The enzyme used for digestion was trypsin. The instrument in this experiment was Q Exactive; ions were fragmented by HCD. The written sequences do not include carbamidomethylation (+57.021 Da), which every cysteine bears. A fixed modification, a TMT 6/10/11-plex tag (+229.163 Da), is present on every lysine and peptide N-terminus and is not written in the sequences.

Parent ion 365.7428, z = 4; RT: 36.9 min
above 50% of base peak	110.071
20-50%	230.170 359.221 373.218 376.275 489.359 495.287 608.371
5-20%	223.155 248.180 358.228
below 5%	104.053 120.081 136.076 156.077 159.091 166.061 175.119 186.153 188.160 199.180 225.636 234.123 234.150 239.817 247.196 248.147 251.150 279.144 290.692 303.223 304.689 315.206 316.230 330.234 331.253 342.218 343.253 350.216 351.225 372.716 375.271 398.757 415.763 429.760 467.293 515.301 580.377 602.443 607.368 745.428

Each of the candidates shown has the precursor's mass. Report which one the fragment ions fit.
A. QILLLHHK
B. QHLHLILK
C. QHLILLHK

Selected: B, QHLHLILK. Count of matched b and y ions: 2 for A, 11 for B and 6 for C.

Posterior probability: 99%
Labelled peaks: 110.071: imm. H; 223.155: int. HL-CO; 230.170: intact tag; 248.147: b2²⁺; 251.150: int. HL; 304.689: b3²⁺; 330.234: a1; 358.228: b1; 373.218: b4²⁺; 376.275: y1; 429.760: b5²⁺; 467.293: a2; 489.359: y2; 495.287: b2; 580.377: a3; 602.443: y3; 608.371: b3; 745.428: b4